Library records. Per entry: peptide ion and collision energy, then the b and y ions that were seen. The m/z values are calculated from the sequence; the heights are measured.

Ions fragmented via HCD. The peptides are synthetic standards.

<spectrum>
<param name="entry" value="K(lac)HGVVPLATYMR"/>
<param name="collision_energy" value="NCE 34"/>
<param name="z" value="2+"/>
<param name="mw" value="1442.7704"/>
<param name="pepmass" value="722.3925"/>
<Mz>1106.603 338.182 851.444 950.513 402.242 622.334 494.272 395.204 593.341 1049.581 175.119 641.308 1243.662 570.270 754.392 525.294</Mz>
<rel_int>1.000 0.727 0.640 0.306 0.305 0.204 0.191 0.185 0.156 0.136 0.118 0.031 0.030 0.020 0.018 0.015</rel_int>
<assignment>"y10+" "b2+" "y7+" "y8+" "b7++" "y11++" "b4+" "b3+" "b5+" "y9+" "y1+" "y5+" "y11+" "y4+" "y6+" "y9++"</assignment>
</spectrum>

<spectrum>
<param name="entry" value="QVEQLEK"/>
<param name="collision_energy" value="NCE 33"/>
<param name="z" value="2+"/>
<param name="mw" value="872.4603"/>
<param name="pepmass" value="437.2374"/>
<Mz>147.113 276.155 389.239 517.298 228.134 357.177 259.153</Mz>
<rel_int>1.000 0.519 0.440 0.101 0.074 0.046 0.036</rel_int>
<assignment>"y1+" "y2+" "y3+" "y4+" "b2+" "b3+" "y4++"</assignment>
</spectrum>

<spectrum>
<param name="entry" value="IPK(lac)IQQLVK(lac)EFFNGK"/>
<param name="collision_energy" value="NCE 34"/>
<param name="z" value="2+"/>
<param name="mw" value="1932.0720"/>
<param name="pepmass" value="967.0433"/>
<Mz>411.260 204.134 780.461 524.344 211.144 147.113 992.614 893.545 652.403</Mz>
<rel_int>1.000 0.468 0.210 0.119 0.100 0.099 0.073 0.062 0.040</rel_int>
<assignment>"b3+" "y2+" "b6+" "b4+" "b2+" "y1+" "b8+" "b7+" "b5+"</assignment>
</spectrum>

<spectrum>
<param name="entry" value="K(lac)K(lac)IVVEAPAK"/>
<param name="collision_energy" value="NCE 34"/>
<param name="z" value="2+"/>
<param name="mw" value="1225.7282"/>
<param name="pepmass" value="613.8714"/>
<Mz>315.203 826.503 401.239 218.150 713.419 386.240 514.324 147.113 614.351 1026.619 515.282 712.460 912.540 258.145</Mz>
<rel_int>1.000 0.847 0.710 0.703 0.522 0.459 0.436 0.388 0.249 0.213 0.188 0.080 0.071 0.045</rel_int>
<assignment>"y3+" "y8+" "b2+" "y2+" "y7+" "y4+" "b3+" "y1+" "y6+" "y9+" "y5+" "b5+" "b7+" "y5++"</assignment>
</spectrum>